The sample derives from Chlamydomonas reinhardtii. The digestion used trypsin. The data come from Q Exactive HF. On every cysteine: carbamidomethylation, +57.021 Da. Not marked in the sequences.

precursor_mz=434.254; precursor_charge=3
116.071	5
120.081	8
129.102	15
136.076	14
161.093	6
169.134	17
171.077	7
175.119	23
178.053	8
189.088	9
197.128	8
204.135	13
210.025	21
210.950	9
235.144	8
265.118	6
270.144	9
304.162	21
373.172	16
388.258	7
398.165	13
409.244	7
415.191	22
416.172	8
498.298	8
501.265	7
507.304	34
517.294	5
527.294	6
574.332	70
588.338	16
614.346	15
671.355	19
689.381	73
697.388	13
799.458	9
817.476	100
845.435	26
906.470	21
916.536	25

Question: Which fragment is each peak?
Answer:
y2	204.135
y4	388.258
y5	517.294
y6	588.338
y7	689.381
y8	817.476
y8 2+	409.244
y9	916.536
y10 2+	507.304
b2	189.088
y1-H2O	129.102
y8-H2O	799.458
y10-H2O 2+	498.298
b2-H2O	171.077
b3-H2O	270.144
a2	161.093
internal VP-CO	169.134
internal VP	197.128
internal TAEA	373.172

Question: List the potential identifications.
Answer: STVPVKTAEAIGK (high, 99%)

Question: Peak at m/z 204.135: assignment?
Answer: That's y2 at m/z 204.135, in other words the last 2 residues (GK), charge 1+.